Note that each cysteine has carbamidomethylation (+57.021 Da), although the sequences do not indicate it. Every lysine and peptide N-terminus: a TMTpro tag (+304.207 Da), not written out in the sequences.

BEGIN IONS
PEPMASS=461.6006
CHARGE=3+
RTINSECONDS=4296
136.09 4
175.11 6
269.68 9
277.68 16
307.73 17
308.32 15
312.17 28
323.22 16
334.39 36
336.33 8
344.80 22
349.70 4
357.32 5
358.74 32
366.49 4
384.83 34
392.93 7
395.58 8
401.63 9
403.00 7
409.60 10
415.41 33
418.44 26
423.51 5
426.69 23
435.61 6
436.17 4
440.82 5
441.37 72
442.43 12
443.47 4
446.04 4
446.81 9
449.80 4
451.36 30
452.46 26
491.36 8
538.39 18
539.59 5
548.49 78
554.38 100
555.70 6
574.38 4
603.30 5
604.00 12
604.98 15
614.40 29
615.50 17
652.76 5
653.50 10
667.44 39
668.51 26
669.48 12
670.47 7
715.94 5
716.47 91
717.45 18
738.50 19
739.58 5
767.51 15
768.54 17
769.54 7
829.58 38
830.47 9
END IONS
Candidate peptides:
  WGPALLEHR (almost certain)
Precursor error: +0.6 ppm
Share of listed intensity explained: 59%
Species: Mus musculus
Observed mass: 1381.780 Da
Peak assignments: y4+ 554.38, b4+ 716.47, b2+ 548.49, y3+ 441.37, y5+ 667.44, b5+ 829.58, y5++ 334.39, b5++ 415.41, b4++ 358.74, y2+ 312.17, y7++ 418.44, y6+ 738.50, b4+ iso1 717.45, y4++ 277.68, b8++ 604.98, y3+ iso1 442.43, y8++ 446.81, b5+ iso1 830.47, b1+ 491.36, y1+ 175.11, y6+ iso1 739.58

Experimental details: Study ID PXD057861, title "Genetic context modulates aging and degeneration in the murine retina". Sample organism: Mus musculus. Experimental condition: material: retina; mixed conditions: nine mouse strains at 4, 12 and 18 months, both sexes, plus pooled carrier channel. The proteins were cleaved with trypsin. Spectra from Orbitrap Eclipse, fragmentation method CID. Expect fragment mass errors of up to 0.5 m/z.